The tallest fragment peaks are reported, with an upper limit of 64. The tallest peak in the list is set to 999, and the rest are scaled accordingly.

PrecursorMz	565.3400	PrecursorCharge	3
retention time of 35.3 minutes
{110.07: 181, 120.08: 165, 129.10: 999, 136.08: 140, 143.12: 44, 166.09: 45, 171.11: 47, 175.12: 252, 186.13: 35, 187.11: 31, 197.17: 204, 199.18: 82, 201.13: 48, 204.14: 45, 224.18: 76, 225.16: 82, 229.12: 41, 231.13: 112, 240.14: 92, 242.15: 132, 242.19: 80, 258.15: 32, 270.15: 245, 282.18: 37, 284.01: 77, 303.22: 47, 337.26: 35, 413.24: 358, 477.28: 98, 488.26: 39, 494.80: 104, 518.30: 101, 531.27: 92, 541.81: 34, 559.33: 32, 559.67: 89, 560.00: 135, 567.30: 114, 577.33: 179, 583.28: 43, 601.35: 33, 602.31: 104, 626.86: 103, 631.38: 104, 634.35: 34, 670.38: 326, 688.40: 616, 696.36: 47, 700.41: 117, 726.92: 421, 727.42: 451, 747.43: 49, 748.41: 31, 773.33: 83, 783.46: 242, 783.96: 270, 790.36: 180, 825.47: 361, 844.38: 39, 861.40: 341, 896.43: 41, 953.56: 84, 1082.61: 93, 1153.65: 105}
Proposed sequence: KLLSVAEKHGLTLER - secure
Modified residues: none
Elemental formula: C75H132N22O22
Explained intensity: 58%
Protein: Enhancer of mRNA-decapping protein 3 (EDC3, Q96F86)
Position in protein: 289-303
Stretches of unproven order: T12-E14
Matched peaks:
{110.07: 181 (immonium H), 120.08: 165 (unassigned), 129.10: 999 (unassigned), 136.08: 140 (unassigned), 143.12: 44 (internal VA-CO), 166.09: 45 (unassigned), 171.11: 47 (internal VA), 175.12: 252 (y1), 186.13: 35 (unassigned), 187.11: 31 (internal SV), 197.17: 204 (unassigned), 199.18: 82 (unassigned), 201.13: 48 (internal LS), 204.14: 45 (unassigned), 224.18: 76 (b2-H2O), 225.16: 82 (b2-NH3), 229.12: 41 (unassigned), 231.13: 112 (unassigned), 240.14: 92 (internal EK-H2O), 242.15: 132 (unassigned), 242.19: 80 (b2), 258.15: 32 (internal EK), 270.15: 245 (unassigned), 282.18: 37 (unassigned), 284.01: 77 (unassigned), 303.22: 47 (unassigned), 337.26: 35 (b3-H2O), 413.24: 358 (y7++), 477.28: 98 (y8++), 488.26: 39 (unassigned), 494.80: 104 (b9-H2O++), 518.30: 101 (y4), 531.27: 92 (unassigned), 541.81: 34 (y9++), 559.33: 32 (unassigned), 559.67: 89 (precursor-NH3+++), 560.00: 135 (precursor-NH3+++ iso1), 567.30: 114 (unassigned), 577.33: 179 (y10++), 583.28: 43 (unassigned), 601.35: 33 (unassigned), 602.31: 104 (unassigned), 626.86: 103 (y11++), 631.38: 104 (y5), 634.35: 34 (unassigned), 670.38: 326 (y12++), 688.40: 616 (y6), 696.36: 47 (unassigned), 700.41: 117 (unassigned), 726.92: 421 (y13++), 727.42: 451 (y13++ iso1), 747.43: 49 (unassigned), 748.41: 31 (unassigned), 773.33: 83 (unassigned), 783.46: 242 (y14++), 783.96: 270 (y14++ iso1), 790.36: 180 (unassigned), 825.47: 361 (y7), 844.38: 39 (unassigned), 861.40: 341 (unassigned), 896.43: 41 (unassigned), 953.56: 84 (y8), 1082.61: 93 (y9), 1153.65: 105 (y10)}

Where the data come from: Species sampled: Homo sapiens. enzyme=trypsin. Fragmentation used: HCD.